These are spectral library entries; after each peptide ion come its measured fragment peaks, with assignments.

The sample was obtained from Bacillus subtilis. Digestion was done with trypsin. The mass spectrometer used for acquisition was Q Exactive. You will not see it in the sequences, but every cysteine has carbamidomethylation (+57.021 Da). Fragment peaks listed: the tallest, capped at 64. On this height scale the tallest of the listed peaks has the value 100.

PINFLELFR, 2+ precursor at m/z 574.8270
101.060/4
122.504/3
123.081/5
131.622/3
158.053/3
169.084/3
172.971/3
175.118/6 [y(1)]
180.355/4
183.148/96 [a(2)]
184.154/4 [a(2) 13C]
211.145/18 [b(2)]
220.918/4
272.925/4
290.575/4
325.183/15 [b(3)]
401.696/4
435.273/4 [y(3)]
538.948/5
564.318/13 [y(4)]
568.989/4
677.398/24 [y(5)]
824.462/18 [y(6)]
825.451/7
921.478/5 [y(7)-NH3]
938.511/100 [y(7)]
940.500/7
1051.564/18
1052.600/12
1074.444/4
Confidence: 99%

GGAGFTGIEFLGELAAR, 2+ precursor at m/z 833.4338
120.081/19 [Imm-F]
126.217/3
130.086/3
141.066/4
175.118/7 [y(1)]
177.102/3 [int. GF-CO]
186.087/3 [b(3)]
187.085/3
205.096/4 [int. GF]
215.111/7 [a(4)]
217.097/4
228.133/6
233.166/3
242.861/3
243.109/16 [b(4)]
246.154/12 [y(2)]
249.077/3
249.122/6 [int. FT]
288.134/15 [int. GFT-H2O]
299.059/6
306.144/4 [int. GFT]
317.191/14 [y(3)]
326.142/4
345.154/17
355.071/12
356.069/6
362.183/43
363.178/4
372.193/5
389.181/7
390.174/7 [b(5)]
430.277/7 [y(4)]
446.199/4
458.239/3
463.229/4
473.214/12 [b(6)-H2O]
530.238/14 [b(7)-H2O]
559.316/4 [y(5)]
615.321/4
616.336/67 [y(6)]
643.316/13 [b(8)-H2O]
644.308/5
727.360/4
729.417/29 [y(7)]
743.381/10
779.399/12
876.500/45 [y(8)]
877.482/18
987.528/5 [y(9)-H2O]
1005.526/100 [y(9)]
1118.635/23 [y(10)]
1119.617/10
1175.625/86 [y(11)]
1176.656/44
1177.642/6
1180.831/4
1276.681/73 [y(12)]
1278.707/12
1423.746/4 [y(13)]
Confidence: 99%

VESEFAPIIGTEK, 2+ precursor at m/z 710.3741
101.071/5
102.055/16 [Imm-E]
120.081/21 [Imm-F]
129.066/3
129.102/21 [y(1)-H2O]
130.086/10 [y(1)-NH3]
136.075/22
147.113/11 [y(1)]
159.091/4
171.075/3
175.118/4
178.052/4
183.111/3
183.148/4
185.163/3
189.087/9 [int. ES-CO]
199.070/9 [int. ES-H2O]
201.124/75 [a(2)]
201.142/3
215.138/4
217.082/22 [int. ES]
229.117/64 [b(2)]
243.109/4
245.077/3
249.159/5
277.117/4 [int. EF]
298.139/9 [b(3)-H2O]
316.148/13 [b(3)]
324.229/3 [int. PII]
328.112/4
364.145/15
377.201/3 [y(3)]
379.225/3 [y(7)++]
395.350/3
416.214/3 [y(4)-H2O]
427.179/10 [b(4)-H2O]
434.225/27 [y(4)]
435.179/3
445.191/3 [b(4)]
475.183/5
493.188/3 [int. ESEF]
519.224/9
547.309/23 [y(5)]
548.302/3
605.720/4
623.510/4
626.549/5
665.398/3
702.381/3
707.369/3
723.321/3
739.436/3 [y(7)-H2O]
757.442/100 [y(7)]
759.440/4
824.350/3
825.361/4
828.474/45 [y(8)]
844.910/3
975.545/44 [y(9)]
1104.596/13 [y(10)]
1134.584/3
1145.575/4
1173.590/3
1191.615/54 [y(11)]
Confidence: 99%